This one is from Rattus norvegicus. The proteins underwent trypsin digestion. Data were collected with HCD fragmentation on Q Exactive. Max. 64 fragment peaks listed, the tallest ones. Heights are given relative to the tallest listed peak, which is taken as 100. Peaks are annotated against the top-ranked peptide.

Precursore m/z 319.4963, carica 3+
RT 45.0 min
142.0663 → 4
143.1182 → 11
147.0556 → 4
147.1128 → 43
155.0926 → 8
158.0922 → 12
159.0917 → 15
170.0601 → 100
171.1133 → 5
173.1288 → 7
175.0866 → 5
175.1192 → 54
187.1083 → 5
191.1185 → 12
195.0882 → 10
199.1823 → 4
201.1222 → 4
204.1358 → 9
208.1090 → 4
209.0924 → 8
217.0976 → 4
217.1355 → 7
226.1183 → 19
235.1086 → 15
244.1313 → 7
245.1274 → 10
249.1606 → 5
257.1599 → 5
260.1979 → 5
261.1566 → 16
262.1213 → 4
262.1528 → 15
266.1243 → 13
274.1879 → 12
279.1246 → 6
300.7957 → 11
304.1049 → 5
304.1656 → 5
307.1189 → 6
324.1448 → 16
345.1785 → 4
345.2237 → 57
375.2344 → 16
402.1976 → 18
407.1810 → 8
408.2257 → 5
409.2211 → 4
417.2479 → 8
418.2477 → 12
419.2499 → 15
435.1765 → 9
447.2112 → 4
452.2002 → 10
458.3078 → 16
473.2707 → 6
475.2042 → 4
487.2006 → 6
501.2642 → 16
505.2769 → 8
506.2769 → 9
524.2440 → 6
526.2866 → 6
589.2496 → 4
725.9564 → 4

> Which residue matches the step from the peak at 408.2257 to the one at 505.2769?
With a residue mass of 97.0528, proline (P) matches the gap of 97.0512.

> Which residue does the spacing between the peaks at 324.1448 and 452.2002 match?
A difference of 128.0554 is observed; it matches glutamine (Q), residue mass 128.0586.

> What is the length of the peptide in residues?
Length: 7 residues.

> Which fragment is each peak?
147.11 y1 +K, 261.16 y2 +N, 408.23 y3 +F, 505.28 y4 +P, 324.14 b2 +WH, 452.20 b3 +Q, 244.13 y2-NH3, 435.18 b3-NH3, 266.12 b4-H2O²⁺, 159.09 imm W

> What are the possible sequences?
WHQPFNK
Match probability: 0.95

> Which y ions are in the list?
y1, y2, y3 and y4.